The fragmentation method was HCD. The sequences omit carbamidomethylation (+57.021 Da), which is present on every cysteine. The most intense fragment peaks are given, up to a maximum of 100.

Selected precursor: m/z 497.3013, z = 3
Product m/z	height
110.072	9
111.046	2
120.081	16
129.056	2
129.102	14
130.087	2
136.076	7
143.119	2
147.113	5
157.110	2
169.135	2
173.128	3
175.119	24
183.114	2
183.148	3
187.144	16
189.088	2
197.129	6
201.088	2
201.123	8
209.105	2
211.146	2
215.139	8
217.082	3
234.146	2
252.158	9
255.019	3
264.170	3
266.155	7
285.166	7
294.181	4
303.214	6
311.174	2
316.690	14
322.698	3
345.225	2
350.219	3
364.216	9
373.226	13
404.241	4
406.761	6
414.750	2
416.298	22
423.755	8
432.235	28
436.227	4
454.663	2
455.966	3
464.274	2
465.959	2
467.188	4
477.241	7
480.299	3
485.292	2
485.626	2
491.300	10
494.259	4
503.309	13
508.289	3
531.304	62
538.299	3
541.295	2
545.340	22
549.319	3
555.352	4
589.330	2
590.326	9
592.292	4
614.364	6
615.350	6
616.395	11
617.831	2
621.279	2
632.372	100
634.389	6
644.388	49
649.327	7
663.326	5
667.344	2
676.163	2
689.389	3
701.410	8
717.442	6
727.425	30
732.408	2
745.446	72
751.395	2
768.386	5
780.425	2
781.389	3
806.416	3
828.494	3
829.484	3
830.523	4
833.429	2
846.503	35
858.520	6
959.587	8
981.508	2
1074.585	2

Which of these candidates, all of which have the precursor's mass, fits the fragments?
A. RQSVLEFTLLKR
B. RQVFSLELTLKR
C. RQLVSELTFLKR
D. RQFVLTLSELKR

Option: D; peptide: RQFVLTLSELKR.

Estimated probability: 0.99
Peak assignments: 120.08 Imm-F, 157.11 y1-H2O, 173.13 int(LS-CO), 175.12 y1, 183.11 int(LS-H2O), 187.14 int(LT-CO), 189.09 int(SE-CO), 197.13 int(LT-H2O), 201.12 int(LS), 215.14 int(LT), 217.08 int(SE), 264.17 y4-H2O^2, 266.16 b4^2, 285.17 b2, 303.21 y2, 316.69 y5^2, 322.70 b5^2, 364.22 b6-H2O^2, 404.24 a3, 414.75 y7-H2O^2, 416.30 y3, 423.76 y7^2, 432.24 b3, 464.27 b8-H2O^2, 480.30 y8^2, 491.30 parent-H2O^3, 503.31 a4, 531.30 b4, 545.34 y4, 614.36 y5-H2O, 615.35 y5-NH3, 616.40 a5, 632.37 y5, 644.39 b5, 727.43 b6-H2O, 745.45 parent^2, 828.49 y7-H2O, 829.48 y7-NH3, 830.52 a7, 846.50 y7, 858.52 b7, 959.59 y8, 1074.59 b9